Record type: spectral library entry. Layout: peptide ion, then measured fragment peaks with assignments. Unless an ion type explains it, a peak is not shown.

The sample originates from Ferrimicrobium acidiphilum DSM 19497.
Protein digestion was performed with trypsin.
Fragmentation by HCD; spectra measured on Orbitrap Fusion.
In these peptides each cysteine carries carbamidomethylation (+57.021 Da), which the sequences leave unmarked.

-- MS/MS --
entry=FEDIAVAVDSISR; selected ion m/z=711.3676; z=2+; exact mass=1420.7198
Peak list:
175.119   33 y1
201.122   78 int. SI
229.118   26 int. DI
245.077   27 int. ED
249.123   233 a2
262.152   26 y2
277.118   208 b2
300.155   61 int. DIA
358.163   37 int. EDI
392.145   669 b3
399.224   31 int. DIAV
429.199   61 int. EDIA
462.267   208 y4
477.233   129 a4
505.229   56 b4
548.270   68 a5
576.267   95 b5
577.293   176 y5
675.335   38 b6
676.363   300 y6
747.401   971 y7
846.468   817 y8
917.505   999 y9
1030.589   173 y10
1145.616   437 y11
1274.662   35 y12
Confidence: 99%

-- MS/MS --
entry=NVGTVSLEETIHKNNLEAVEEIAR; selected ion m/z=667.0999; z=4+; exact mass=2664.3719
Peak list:
186.124   519 a2
214.119   168 b2
488.285   46 y4
617.327   150 y5
693.372   49 y12^2
716.393   105 y6
732.382   144 y19^3
761.904   99 b14^2
765.406   116 y20^3
787.434   174 y7
799.086   35 y21^3
799.420   92 y21^3 iso1
818.097   514 y22^3
818.431   999 y22^3 iso1
868.963   89 y15^2
916.475   191 y8
933.491   97 y16^2
989.507   58 y17-NH3^2
998.010   174 y17^2
1029.555   41 y9
1054.556   85 y18^2
1055.056   138 y18^2 iso1
1089.563   50 b20^2
1098.071   206 y19^2
1098.571   327 y19^2 iso1
1147.599   45 y20^2
1257.649   40 y11
Confidence: 99%

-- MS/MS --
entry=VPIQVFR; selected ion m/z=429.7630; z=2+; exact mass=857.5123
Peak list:
380.230   623 y6^2
421.260   187 y3
549.316   999 y4
662.400   625 y5
759.456   396 y6
Confidence: 99%

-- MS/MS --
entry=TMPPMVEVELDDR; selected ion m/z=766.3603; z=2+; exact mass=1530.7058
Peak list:
205.100   29 a2
233.095   18 b2
290.146   44 y2
601.790   38 y10^2
650.318   999 y11^2
875.410   22 y7
974.479   22 y8
1105.518   15 y9
1202.572   73 y10
1299.623   81 y11
Confidence: 99%